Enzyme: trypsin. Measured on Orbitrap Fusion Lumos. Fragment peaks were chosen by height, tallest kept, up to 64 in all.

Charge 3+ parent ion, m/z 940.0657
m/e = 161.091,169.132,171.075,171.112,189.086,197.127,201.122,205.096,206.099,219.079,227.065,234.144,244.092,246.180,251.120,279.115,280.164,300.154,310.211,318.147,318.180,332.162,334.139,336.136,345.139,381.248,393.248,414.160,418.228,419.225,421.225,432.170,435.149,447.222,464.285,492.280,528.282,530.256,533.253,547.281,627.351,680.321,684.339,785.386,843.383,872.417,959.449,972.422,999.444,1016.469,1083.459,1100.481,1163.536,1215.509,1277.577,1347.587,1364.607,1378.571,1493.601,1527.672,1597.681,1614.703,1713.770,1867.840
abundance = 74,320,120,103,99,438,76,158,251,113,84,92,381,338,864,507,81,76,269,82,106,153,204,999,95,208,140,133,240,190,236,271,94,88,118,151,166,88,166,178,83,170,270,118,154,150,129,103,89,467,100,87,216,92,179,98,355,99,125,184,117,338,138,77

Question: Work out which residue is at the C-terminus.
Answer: Residue: lysine (K).

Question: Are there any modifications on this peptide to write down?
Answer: No, none to report.

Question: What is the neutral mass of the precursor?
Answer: From (m/z − 1.00728) × 3 we get 2817.175 Da.

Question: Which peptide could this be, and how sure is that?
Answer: STQDIFGEFDGKDYDQEYFDGDVK (firm)

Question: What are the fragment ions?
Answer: 161.091: a2 | 171.075: b2-H2O | 189.086: b2 | 246.180: y2 | 414.160: b4-H2O | 418.228: y4 | 432.170: b4 | 533.253: y5 | 680.321: y6 | 843.383: y7 | 972.422: y8 | 1083.459: y9-NH3 | 1100.481: y9 | 1215.509: y10 | 1378.571: y11 | 1493.601: y12